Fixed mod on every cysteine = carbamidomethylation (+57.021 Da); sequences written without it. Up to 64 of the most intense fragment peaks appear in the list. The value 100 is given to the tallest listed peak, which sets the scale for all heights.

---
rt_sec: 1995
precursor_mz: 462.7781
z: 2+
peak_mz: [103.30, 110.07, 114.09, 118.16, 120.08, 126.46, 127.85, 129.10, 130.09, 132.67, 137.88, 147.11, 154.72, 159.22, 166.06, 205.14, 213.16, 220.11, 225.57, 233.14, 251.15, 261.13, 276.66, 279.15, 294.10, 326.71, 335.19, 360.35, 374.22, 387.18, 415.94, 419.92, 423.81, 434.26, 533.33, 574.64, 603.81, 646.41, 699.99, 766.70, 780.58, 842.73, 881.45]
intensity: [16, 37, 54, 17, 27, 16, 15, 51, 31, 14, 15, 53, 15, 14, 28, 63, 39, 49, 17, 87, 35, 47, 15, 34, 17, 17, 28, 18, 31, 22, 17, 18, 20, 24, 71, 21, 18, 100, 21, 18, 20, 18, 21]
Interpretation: (+42.01)-VHIVVTSK (0.99)
Modifications: acetylation on the N-terminus; Chemical formula: C42H73N11O12; Bond coverage: 5 of 7; Observed mass: 923.542 Da
Identified fragments: 646.41 y6; 533.33 y5; 114.09 a1; 147.11 y1; 129.10 y1-H2O; 261.13 b2-H2O; 213.16 internal IV; 110.07 imm(H); 251.15 a2; 279.15 b2; 374.22 b3-H2O; 130.09 y1-NH3; 335.19 y3; 434.26 y4

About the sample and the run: Sample origin: Homo sapiens. Peptides were generated by digestion with trypsin. The technique used to fragment the peptides was HCD.